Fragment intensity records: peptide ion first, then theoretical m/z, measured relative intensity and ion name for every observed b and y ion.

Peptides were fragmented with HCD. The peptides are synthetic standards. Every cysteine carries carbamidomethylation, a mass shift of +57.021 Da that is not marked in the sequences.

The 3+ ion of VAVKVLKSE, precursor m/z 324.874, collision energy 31
148.060 340 y(1)+
171.113 559 b(2)+
235.092 390 y(2)+
270.181 40 b(3)+
352.221 579 y(6)++
363.187 999 y(3)+
398.276 310 b(4)+
401.755 60 y(7)++
437.274 70 y(8)++
476.271 689 y(4)+
575.340 490 y(5)+
703.435 519 y(6)+

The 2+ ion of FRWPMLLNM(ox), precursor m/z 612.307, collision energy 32
166.053 749 y(1)+
280.096 769 y(2)+
294.158 20 b(4)++
304.177 270 b(2)+
359.678 20 b(5)++
393.180 130 y(3)+
416.220 80 b(6)++
472.762 50 b(7)++
490.256 180 b(3)+
506.264 30 y(4)+
718.349 519 b(5)+
734.358 40 y(6)+
831.433 999 b(6)+
920.437 30 y(7)+
944.518 819 b(7)+
1058.560 390 b(8)+

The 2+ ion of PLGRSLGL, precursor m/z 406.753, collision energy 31
132.102 70 y(1)+
189.123 50 y(2)+
211.144 40 b(2)+
256.153 30 b(5)++
312.695 10 b(6)++
424.267 10 b(4)+
511.299 30 b(5)+
545.341 20 y(5)+
602.362 899 y(6)+
624.383 30 b(6)+
681.404 70 b(7)+
715.446 999 y(7)+

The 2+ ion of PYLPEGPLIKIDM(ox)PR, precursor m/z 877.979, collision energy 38
175.119 50 y(1)+
261.123 999 b(2)+
272.172 80 y(2)+
374.207 110 b(3)+
419.207 150 y(3)+
471.260 20 b(4)+
534.234 50 y(4)+
549.821 30 y(9)++
578.331 90 y(10)++
642.853 30 y(11)++
647.318 90 y(5)+
691.379 140 y(12)++
747.921 20 y(13)++
775.413 150 y(6)+
888.497 60 y(7)+
1001.581 20 y(8)+
1098.634 40 y(9)+
1155.655 50 y(10)+
1221.724 30 b(11)+
1284.698 30 y(11)+
1381.751 110 y(12)+

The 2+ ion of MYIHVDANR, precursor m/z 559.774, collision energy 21
175.119 50 y(1)+
295.111 649 b(2)+
356.180 879 y(6)++
360.199 180 y(3)+
408.195 190 b(3)+
412.722 959 y(7)++
475.226 440 y(4)+
494.254 270 y(8)++
545.254 320 b(4)+
574.294 649 y(5)+
644.323 260 b(5)+
711.353 999 y(6)+
759.349 180 b(6)+
824.437 350 y(7)+
944.429 50 b(8)+
987.501 100 y(8)+

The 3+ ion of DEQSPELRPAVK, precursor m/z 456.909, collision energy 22
147.113 30 y(1)+
245.077 380 b(2)+
342.232 70 y(6)++
373.135 70 b(3)+
406.753 10 y(7)++
414.271 20 y(4)+
455.279 390 y(8)++
460.167 30 b(4)+
498.795 909 y(9)++
562.825 999 y(10)++
627.346 10 y(11)++
909.552 40 y(8)+

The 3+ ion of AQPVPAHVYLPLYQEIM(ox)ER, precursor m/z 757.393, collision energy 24
175.119 11 y(1)+
200.103 419 b(2)+
396.224 21 b(4)+
411.195 21 y(6)++
451.197 32 y(3)+
492.726 43 y(7)++
538.798 11 b(10)++
564.281 64 y(4)+
587.324 32 b(11)++
597.795 204 y(9)++
643.866 11 b(12)++
654.337 21 y(10)++
693.324 97 y(5)+
725.398 11 b(13)++
821.382 118 y(6)+
853.932 32 y(13)++
937.977 322 y(15)++
963.505 21 b(9)+
984.445 107 y(7)+
987.511 21 y(16)++
1036.038 999 y(17)++
1076.589 97 b(10)+
1097.530 21 y(8)+
1194.582 150 y(9)+
1286.726 21 b(12)+
1307.666 21 y(10)+
1470.730 54 y(11)+
1569.798 21 y(12)+

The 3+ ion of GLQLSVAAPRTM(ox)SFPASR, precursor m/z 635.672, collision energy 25
171.113 80 b(2)+
299.171 260 b(3)+
412.255 60 b(4)+
499.287 40 b(5)+
583.293 240 y(10)++
598.356 20 b(6)+
618.811 300 y(11)++
654.330 739 y(12)++
669.393 20 b(7)+
703.864 430 y(13)++
738.387 20 b(14)++
747.380 999 y(14)++
803.922 589 y(15)++
867.951 120 y(16)++

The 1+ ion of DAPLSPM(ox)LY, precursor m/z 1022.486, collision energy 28
284.124 30 b(3)+
295.165 10 y(2)+
397.208 30 b(4)+
442.201 50 y(3)+
484.240 50 b(5)+
539.253 999 y(4)+
626.285 160 y(5)+
728.328 20 b(7)+
836.422 230 y(7)+
841.412 40 b(8)+